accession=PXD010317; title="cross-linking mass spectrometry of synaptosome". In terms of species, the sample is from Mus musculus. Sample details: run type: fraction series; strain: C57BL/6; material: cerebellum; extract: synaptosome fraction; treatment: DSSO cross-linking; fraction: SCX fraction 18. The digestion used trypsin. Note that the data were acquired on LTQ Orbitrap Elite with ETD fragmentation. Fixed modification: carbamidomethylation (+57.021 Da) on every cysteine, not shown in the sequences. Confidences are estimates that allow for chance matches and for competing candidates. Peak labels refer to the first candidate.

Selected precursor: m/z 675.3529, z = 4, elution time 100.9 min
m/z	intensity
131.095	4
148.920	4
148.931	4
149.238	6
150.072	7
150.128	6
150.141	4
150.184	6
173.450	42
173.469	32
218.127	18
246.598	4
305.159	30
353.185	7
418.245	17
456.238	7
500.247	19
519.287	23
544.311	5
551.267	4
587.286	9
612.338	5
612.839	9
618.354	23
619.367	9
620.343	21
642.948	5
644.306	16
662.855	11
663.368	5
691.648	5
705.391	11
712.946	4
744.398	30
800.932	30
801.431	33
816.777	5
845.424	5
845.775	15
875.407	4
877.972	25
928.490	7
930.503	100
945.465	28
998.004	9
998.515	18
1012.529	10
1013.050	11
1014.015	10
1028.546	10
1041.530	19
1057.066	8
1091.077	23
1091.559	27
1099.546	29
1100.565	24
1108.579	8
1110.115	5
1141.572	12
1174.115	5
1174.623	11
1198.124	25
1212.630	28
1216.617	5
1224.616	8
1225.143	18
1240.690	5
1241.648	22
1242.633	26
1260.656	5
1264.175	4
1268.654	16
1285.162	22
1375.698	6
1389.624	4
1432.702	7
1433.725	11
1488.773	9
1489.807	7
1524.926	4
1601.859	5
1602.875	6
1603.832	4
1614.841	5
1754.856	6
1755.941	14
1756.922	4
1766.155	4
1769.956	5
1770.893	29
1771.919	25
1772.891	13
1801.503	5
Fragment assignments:
z1 +K 131.095
z2 +S 218.127
z3 +S 305.159
z4 +I 418.245
z5 +T 519.287
z6 +V 618.354
z7 +S 705.391
z9 +QP 930.503
z11++ +HR 612.338
z12++ +T 662.855
z13++ +Y 744.398
z14++ +L 800.932
z16++ +GP 877.972
z17++ +T 928.490
z19++ +SI 1028.546
z20++ +G 1057.066
z21++ +S 1100.565
z22++ +F 1174.115
z24+++ +ST 845.775
c3 +FST 353.185
c4 +F 500.247
c5 +S 587.286
c6 +G 644.306
c9 +SIT 945.465
c11 +GP 1099.546
c12 +L 1212.630
c13 +Y 1375.698
c18++ 998.004
c19++ +S 1041.530
c20++ +V 1091.077
c21++ +T 1141.572
c22++ +I 1198.124
c23++ +S 1241.648
c24++ +S 1285.162
z6+H 619.367
z14+H 1601.859
z16+H 1755.941
z14++ 13C 801.431
z22++ 13C 1174.623
z14+H 13C 1602.875
Peptide call: FSTFSGSITGPLYTHRQPSVTISSK [0.99]
Molecular formula: C121H188N32O38
Share of listed intensity explained: 59%
Bonds covered: 19 of 24
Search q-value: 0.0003
Taxon: Mus musculus
Order not fixed by the main ion series: S2-T3, S7-I8, G10-P11, H15-R16, Q17-P18